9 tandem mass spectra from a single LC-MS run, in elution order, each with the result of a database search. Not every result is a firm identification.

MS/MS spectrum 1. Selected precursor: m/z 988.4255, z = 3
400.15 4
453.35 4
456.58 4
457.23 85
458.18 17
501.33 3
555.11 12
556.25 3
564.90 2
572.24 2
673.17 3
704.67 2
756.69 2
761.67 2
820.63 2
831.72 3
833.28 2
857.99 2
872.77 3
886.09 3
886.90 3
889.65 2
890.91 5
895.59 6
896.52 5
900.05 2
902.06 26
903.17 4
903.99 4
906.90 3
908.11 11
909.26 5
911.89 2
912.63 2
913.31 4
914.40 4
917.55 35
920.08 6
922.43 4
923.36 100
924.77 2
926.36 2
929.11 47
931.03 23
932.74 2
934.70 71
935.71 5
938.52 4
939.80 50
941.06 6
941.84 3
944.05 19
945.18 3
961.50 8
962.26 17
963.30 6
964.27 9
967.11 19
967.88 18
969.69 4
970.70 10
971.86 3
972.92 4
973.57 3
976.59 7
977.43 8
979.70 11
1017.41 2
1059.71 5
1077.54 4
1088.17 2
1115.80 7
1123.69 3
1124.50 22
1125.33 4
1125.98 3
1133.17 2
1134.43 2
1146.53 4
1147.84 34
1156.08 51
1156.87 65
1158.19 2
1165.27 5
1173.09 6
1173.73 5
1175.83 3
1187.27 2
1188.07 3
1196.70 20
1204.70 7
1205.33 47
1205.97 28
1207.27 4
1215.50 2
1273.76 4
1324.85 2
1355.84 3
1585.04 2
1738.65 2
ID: (tmt)-SGT(ph)PPRPGS(ph)VTNM(ox)QADEC(cam)TATPQR
P(correct): 25%
Not ruled out: (tmt)-S(ph)GTPPRPGSVT(ph)NM(ox)QADEC(cam)TATPQR - 25%; (tmt)-SGT(ph)PPRPGSVT(ph)NM(ox)QADEC(cam)TATPQR - 25%; (tmt)-S(ph)GTPPRPGS(ph)VTNM(ox)QADEC(cam)TATPQR - 25%
Annotated peaks, taking the likeliest candidate: y3+ 400.15 | y4+ 501.33 | y5+ 572.24 | y7+ 833.28 | y8+ 962.26 | y9+ 1077.54 | y20++ 1156.87 | y21++ 1205.33 | b3+ 555.11 | b14++ 908.11 | b19++ 1196.70 | y16-H3PO4++ 903.99 | b3-H3PO4+ 457.23 | b8-H3PO4+ 961.50 | b9-H3PO4++ 564.90 | b15++ or y16-H2O++ 944.05 | b3-H3PO4+ isotope 458.18 | b3+ isotope 556.25 | y8+ isotope 963.30

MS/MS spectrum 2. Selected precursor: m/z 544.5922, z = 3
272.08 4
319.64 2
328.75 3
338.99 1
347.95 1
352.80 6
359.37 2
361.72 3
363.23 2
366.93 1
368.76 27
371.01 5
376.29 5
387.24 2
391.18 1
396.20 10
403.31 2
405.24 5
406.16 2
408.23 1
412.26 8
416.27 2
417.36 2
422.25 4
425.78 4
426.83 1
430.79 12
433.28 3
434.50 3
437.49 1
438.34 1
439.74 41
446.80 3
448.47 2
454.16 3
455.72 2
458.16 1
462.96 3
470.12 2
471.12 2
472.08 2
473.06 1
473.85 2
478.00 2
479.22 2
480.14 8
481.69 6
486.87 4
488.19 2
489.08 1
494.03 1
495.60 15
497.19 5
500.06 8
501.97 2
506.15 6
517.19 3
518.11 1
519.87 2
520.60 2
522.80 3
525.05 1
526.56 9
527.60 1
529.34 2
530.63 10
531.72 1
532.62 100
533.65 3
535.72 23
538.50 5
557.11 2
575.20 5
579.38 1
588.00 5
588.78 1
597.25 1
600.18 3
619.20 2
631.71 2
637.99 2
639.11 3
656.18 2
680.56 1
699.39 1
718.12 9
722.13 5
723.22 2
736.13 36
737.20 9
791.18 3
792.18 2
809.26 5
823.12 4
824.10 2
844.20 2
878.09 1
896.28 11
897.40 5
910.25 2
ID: (tmt)-NSGSFSSPSIS(ph)PR
P(correct): 55%
Not ruled out: (tmt)-NSGSFSSPS(ph)ISPR - 45%
Annotated peaks, taking the likeliest candidate: y2+ 272.08 | y5+ 639.11 | y6+ 736.13 | y6++ 368.76 | y7+ 823.12 | b4+ 575.20 | b5+ 722.13 | b6+ 809.26 | b7+ 896.28 | y4-H3PO4+ 454.16 | y6-H2O+ 718.12 | b6-H2O++ 396.20 | b7-H2O++ 439.74 | b5+ isotope 723.22 | y6+ isotope 737.20 | y7+ isotope 824.10 | b7+ isotope 897.40

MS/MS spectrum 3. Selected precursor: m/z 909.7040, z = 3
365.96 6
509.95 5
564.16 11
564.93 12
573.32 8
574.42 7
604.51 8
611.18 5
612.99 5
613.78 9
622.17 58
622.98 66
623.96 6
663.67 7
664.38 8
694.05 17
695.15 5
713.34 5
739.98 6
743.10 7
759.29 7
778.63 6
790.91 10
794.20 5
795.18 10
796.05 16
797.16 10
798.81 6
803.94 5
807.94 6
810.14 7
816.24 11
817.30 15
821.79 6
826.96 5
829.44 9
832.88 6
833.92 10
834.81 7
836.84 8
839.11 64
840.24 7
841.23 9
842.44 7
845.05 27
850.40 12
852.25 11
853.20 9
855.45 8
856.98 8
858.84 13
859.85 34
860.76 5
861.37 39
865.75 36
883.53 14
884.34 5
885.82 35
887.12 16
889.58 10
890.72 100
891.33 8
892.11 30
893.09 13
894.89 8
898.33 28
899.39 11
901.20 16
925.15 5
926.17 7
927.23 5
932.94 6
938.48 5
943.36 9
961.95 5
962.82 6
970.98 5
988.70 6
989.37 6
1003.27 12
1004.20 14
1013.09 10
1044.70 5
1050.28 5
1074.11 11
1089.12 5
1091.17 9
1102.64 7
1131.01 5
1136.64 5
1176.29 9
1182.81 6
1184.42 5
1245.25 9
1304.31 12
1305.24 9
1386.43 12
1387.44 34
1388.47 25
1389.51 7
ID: (tmt)-GSDYS(ph)WSYQTPPSS(ph)PSTTM(ox)SR
P(correct): 25%
Not ruled out: (tmt)-GSDYSWS(ph)YQTPPSS(ph)PSTTM(ox)SR - 20%; (tmt)-GSDYSWSYQT(ph)PPSS(ph)PSTTM(ox)SR - 10%; (tmt)-GS(ph)DYSWSYQTPPSS(ph)PSTTM(ox)SR - 10%
Annotated peaks, taking the likeliest candidate: y5+ 611.18 | y7+ 795.18 | y11++ 622.17 | b13++ 883.53 | y11-H3PO4++ 573.32 | y17-H3PO4++ 989.37 | b10-H3PO4++ 694.05 | b12-H3PO4++ 790.91

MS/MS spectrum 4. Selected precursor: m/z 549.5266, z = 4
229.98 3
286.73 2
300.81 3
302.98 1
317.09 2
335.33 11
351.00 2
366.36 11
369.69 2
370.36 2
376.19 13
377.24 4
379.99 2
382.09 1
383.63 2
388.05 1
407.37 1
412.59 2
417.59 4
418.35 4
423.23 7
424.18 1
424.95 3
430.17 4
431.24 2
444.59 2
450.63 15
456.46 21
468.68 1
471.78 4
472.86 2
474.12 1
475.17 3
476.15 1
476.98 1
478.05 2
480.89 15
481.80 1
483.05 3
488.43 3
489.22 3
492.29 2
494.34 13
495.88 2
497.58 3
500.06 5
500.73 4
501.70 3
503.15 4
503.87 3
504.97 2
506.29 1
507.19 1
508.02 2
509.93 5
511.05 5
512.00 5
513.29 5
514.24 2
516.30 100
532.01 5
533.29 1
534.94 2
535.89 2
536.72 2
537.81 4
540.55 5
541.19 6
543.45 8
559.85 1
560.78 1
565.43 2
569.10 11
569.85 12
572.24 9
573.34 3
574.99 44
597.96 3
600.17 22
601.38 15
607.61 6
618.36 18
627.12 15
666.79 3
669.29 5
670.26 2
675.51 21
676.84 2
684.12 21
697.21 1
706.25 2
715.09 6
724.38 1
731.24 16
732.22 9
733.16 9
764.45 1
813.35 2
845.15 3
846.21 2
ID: (tmt)-AELGMNDSPSQS(ph)PPVK(tmt)
P(correct): 90%
Not ruled out: (tmt)-AELGMNDS(ph)PSQSPPVK(tmt) - 5%
Annotated peaks, taking the likeliest candidate: y1+ 376.19 | y2+ 475.17 | y3+ 572.24 | y4+ 669.29 | y4++ 335.33 | y8++ 574.99 | y9++ 618.36 | y10++ 675.51 | y11++ 733.16 | b2+ 430.17 | b4+ 600.17 | b5+ 731.24 | y9-H3PO4++ 569.10 | y1+ isotope 377.24 | y2+ isotope 476.15 | y3+ isotope 573.34 | y4+ isotope 670.26 | b5+ isotope 732.22

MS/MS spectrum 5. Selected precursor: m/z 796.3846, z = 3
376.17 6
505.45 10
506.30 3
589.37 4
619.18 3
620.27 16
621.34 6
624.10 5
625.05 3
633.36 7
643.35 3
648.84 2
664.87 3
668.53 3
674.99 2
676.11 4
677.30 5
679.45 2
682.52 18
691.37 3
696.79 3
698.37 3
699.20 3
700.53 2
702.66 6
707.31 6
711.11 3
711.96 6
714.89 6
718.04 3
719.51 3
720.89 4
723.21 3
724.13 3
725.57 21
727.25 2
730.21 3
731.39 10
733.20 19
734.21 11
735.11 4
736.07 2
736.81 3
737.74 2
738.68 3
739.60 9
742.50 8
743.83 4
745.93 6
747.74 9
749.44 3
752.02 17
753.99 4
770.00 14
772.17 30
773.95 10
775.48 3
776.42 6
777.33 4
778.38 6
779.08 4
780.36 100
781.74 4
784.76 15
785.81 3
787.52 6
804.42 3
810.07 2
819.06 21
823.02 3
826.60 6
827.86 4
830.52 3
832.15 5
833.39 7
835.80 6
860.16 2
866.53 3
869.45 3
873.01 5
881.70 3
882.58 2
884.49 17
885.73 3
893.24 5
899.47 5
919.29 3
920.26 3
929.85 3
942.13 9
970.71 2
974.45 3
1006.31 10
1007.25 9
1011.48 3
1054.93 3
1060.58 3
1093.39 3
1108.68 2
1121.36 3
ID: (tmt)-RGSISSMS(ph)S(ph)VSSVLDEK(tmt)
P(correct): 15%
Not ruled out: (tmt)-RGSISS(ph)MS(ph)SVSSVLDEK(tmt) - 10%; (tmt)-RGSISS(ph)MSS(ph)VSSVLDEK(tmt) - 10%; (tmt)-RGSISSMS(ph)SVS(ph)SVLDEK(tmt) - 10%
Annotated peaks, taking the likeliest candidate: y1+ 376.17 | y2+ 505.45 | y3+ 620.27 | y4+ 733.20 | b4+ 643.35 | b14++ 884.49 | b15++ 942.13 | y12-H3PO4++ 780.36 | b16++ or y7+ 1006.31 | y2+ isotope 506.30 | y3+ isotope 621.34 | y4+ isotope 734.21

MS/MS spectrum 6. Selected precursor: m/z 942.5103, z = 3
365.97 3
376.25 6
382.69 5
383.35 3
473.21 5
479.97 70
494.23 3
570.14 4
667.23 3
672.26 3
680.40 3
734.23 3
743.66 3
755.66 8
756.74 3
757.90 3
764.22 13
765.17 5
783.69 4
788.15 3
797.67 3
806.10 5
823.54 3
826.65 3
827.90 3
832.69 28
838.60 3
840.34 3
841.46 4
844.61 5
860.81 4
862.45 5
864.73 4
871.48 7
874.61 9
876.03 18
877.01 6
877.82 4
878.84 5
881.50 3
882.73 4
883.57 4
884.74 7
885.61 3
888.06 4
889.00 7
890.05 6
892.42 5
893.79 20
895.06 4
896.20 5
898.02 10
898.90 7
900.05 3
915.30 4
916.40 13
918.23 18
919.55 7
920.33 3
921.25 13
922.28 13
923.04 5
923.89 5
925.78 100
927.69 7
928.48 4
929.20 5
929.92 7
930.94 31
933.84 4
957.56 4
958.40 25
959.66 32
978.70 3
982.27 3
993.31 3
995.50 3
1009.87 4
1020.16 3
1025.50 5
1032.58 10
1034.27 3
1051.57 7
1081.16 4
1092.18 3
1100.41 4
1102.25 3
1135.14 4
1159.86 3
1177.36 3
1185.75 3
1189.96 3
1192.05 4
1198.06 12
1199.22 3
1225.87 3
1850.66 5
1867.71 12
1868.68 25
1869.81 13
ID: (tmt)-TLSS(ph)PSLQTDGLTASVPPPPPPK(tmt)
P(correct): 75%
Not ruled out: (tmt)-TLS(ph)SPSLQTDGLTASVPPPPPPK(tmt) - 15%
Annotated peaks, taking the likeliest candidate: y1+ 376.25 | y2+ 473.21 | y3+ 570.14 | y4+ 667.23 | y5+ 764.22 | y7+ 958.40 | y7++ 479.97 | y16++ 916.40 | b7+ 995.50 | b16+ 1867.71 | b8-H3PO4+ 1025.50 | b15-H2O++ 876.03 | b16-H2O++ 925.78 | b17-H3PO4++ 933.84 | b14-H2O++ or b14-NH3++ 832.69 | y5+ isotope 765.17

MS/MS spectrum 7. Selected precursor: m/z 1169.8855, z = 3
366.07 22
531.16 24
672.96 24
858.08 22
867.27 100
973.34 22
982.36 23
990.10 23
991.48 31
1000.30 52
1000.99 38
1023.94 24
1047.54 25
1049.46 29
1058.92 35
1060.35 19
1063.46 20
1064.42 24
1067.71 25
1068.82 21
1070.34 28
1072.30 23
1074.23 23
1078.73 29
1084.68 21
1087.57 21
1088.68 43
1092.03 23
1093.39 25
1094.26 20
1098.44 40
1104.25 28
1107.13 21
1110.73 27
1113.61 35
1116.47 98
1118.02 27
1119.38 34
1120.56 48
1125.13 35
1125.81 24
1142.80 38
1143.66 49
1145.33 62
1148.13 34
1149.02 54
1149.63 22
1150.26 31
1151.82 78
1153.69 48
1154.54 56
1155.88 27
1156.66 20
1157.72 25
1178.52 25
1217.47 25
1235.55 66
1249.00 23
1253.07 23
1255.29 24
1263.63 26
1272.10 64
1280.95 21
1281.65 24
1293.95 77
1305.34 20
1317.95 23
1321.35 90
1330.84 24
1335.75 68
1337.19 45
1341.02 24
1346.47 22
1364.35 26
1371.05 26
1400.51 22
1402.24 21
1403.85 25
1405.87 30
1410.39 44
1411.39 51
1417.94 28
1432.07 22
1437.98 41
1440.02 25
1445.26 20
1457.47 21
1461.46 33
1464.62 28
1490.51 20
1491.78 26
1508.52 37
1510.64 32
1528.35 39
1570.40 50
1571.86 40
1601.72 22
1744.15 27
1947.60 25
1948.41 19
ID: (tmt)-WDS(ph)YENMSADGEVLHTQGPVDGSLYAK(tmt)
P(correct): 75%
Not ruled out: (tmt)-WDSYENMS(ph)ADGEVLHTQGPVDGSLYAK(tmt) - 15%
Annotated peaks, taking the likeliest candidate: y6+ 867.27 | y7+ 982.36 | y9+ 1178.52 | y10+ 1235.55 | y12+ 1464.62 | y13+ 1601.72 | y14++ 858.08 | y17++ 1000.30 | y19++ 1093.39 | y24++ 1405.87 | b2+ 531.16 | b5+ 990.10 | b6+ 1104.25 | b10+ 1508.52 | b20++ 1263.63 | b21++ 1321.35 | y8-H2O+ 1063.46 | y19-H2O++ 1084.68 | b8-NH3+ 1305.34 | b10-H3PO4+ 1410.39 | b10-H2O+ 1490.51 | b15-H3PO4++ 973.34 | b16-H3PO4++ 1023.94 | b18-H3PO4++ 1116.47 | b21-H3PO4++ 1272.10 | b24-H3PO4++ 1400.51 | y10-H2O+ or b7-H2O+ 1217.47

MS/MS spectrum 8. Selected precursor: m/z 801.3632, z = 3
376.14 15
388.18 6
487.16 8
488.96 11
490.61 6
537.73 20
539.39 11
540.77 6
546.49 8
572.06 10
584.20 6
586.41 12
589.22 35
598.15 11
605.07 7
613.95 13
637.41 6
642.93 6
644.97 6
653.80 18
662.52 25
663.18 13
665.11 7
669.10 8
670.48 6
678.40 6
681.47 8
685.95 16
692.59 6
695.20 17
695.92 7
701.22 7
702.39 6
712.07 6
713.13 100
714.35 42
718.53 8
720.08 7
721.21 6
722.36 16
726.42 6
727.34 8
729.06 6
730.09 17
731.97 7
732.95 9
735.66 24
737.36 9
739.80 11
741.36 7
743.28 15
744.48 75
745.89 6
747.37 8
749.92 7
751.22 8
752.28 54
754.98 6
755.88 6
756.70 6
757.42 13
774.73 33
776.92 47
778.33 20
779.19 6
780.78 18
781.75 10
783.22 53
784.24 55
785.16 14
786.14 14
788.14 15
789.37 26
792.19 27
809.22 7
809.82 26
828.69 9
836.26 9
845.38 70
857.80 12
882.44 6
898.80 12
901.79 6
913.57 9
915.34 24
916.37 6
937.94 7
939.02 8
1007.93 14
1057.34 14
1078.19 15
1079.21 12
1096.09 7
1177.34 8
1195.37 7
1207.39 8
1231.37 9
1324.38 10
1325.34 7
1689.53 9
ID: (tmt)-AY(ph)SFC(cam)GTVEYMAPEVVNR
P(correct): 95%
Annotated peaks: y3+ 388.18 | y4+ 487.16 | y6+ 713.13 | y7+ 784.24 | y8+ 915.34 | y10+ 1207.39 | y13++ 732.95 | b4+ 778.33 | b7+ 1096.09 | b8+ 1195.37 | b9+ 1324.38 | b9++ 662.52 | b10++ 744.48 | b11++ 809.82 | b12+ 1689.53 | b12++ 845.38 | b15++ 1007.93 | b16++ 1057.34 | b8-H2O+ 1177.34 | b12-H2O++ 836.26 | y5-H2O+ or b8++ 598.15 | y11++ or b9-H2O++ 653.80 | y6-H2O+ or y12-H2O++ 695.20 | b7-H2O+ or y9+ 1078.19 | b4+ isotope 779.19 | y7+ isotope 785.16 | y8+ isotope 916.37 | b9+ isotope 1325.34

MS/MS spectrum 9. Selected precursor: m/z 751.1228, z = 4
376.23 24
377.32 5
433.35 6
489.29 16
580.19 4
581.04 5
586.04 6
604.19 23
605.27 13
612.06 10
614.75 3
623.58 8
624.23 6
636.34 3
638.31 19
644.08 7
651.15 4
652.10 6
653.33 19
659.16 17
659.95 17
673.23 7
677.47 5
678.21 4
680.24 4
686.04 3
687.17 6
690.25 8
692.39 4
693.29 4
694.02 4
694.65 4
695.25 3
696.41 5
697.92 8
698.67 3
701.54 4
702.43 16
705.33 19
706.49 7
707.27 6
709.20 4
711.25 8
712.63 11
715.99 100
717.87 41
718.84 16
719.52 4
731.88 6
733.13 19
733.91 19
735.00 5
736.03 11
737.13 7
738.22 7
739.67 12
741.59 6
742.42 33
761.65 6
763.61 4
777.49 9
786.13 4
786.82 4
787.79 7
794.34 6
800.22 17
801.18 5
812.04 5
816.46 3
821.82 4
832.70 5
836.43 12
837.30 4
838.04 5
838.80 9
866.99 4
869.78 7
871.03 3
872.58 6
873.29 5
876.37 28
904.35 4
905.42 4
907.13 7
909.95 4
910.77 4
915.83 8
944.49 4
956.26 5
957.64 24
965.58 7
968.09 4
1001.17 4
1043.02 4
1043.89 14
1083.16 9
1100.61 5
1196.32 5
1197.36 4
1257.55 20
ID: (tmt)-HNLFEDNM(ox)ALPSESVS(ph)SLTDLK(tmt)
P(correct): 60%
Not ruled out: (tmt)-HNLFEDNM(ox)ALPSESVSS(ph)LTDLK(tmt) - 30%; (tmt)-HNLFEDNM(ox)ALPSES(ph)VSSLTDLK(tmt) - 10%
Annotated peaks, taking the likeliest candidate: y1+ 376.23 | y2+ 489.29 | y3+ 604.19 | y4+ 705.33 | b9++ 659.16 | b10++ 715.99 | b20++ 1257.55 | y12-H2O++ 777.49 | b17-H3PO4++ 1043.89 | y1+ isotope 377.32 | y4+ isotope 706.49

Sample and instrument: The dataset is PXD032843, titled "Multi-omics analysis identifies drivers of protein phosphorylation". Species sampled: Mus musculus. Urea lysis, reduction/alkylation, Lys-C/trypsin digestion, TMT16plex (heart, kidney) or TMT11plex (liver) labelling with pooled reference channel, Fe-NTA phosphopeptide enrichment; nanoLC on Orbitrap Eclipse/Lumos, SPS-MS3, FAIMS. Conditions of this sample: strain: Collaborative Cross strains (mixed in multiplex); material: liver; treatment: fasted 6 hours; extract: Fe-NTA phosphopeptide enrichment; multiplexed samples: male and female mice of 58 Collaborative Cross strains plus pooled reference. Peptides were generated by digestion with trypsin. Fragmentation was done with CID. Fragment m/z values are accurate only to about 0.5.